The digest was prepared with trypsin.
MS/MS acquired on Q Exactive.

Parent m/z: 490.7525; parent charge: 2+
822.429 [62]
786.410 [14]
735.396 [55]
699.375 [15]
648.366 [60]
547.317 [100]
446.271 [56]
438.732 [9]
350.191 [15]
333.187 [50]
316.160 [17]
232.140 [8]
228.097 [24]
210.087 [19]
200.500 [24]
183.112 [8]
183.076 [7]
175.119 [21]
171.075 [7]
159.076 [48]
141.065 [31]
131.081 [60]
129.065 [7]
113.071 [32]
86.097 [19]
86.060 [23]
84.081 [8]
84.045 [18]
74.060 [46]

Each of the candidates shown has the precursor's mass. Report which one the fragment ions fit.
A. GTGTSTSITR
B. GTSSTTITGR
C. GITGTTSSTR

The answer is B.

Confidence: near certain, 99%
Peaks accounted for: 74.06 is T immonium | 86.10 is L/I immonium | 131.08 is a2+ | 141.07 is b2-H2O+ | 159.08 is b2+ | 175.12 is y1+ | 228.10 is b3-H2O+ | 232.14 is y2+ | 316.16 is y3-NH3+ | 333.19 is y3+ | 446.27 is y4+ | 547.32 is y5+ | 648.37 is y6+ | 735.40 is y7+ | 822.43 is y8+